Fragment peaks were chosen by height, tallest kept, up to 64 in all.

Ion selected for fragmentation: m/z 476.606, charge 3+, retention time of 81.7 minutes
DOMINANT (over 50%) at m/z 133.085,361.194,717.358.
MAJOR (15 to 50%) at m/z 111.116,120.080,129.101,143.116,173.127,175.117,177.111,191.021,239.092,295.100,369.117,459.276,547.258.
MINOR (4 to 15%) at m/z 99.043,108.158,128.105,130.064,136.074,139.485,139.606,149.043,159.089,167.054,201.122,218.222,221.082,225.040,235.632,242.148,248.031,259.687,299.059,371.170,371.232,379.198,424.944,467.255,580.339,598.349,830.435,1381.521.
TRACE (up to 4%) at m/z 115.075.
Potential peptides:
1. TVGVGALLGLADWR (90%)
Theoretical neutral mass: 1426.7932 Da; Explained intensity: 38%; Cleavages seen: 6 of 13
Interpreted peaks: 361.194 y(2)+; 717.358 y(6)+; 173.127 a(2)+; 175.117 y(1)+; 547.258 y(4)+; 467.255 b(6)-H2O+; 201.122 b(2)+; 580.339 b(7)-H2O+; 830.435 y(7)+; 242.148 internal GAL; 598.349 b(7)+; 159.089 immonium W

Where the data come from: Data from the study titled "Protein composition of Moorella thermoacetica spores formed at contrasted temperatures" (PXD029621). Taxon: Moorella thermoacetica ATCC 39073. The study asks how sporulation temperature affects the structure and protein composition of Moorella thermoacetica spores. Spores were produced at the optimal (55 °C) or low-limit (45 °C) temperature, and total spore protein extracts were compared by label-free shotgun proteomics on three biological replicates per temperature. Conditions of this sample: strain: ATCC 39073; material: spores; treatment: sporulation at 55 °C; medium: meat liver agar; extract: total spore protein extract. Enzymatic digestion was performed using trypsin. Fragmentation was carried out by HCD, with Exactive Plus as the instrument.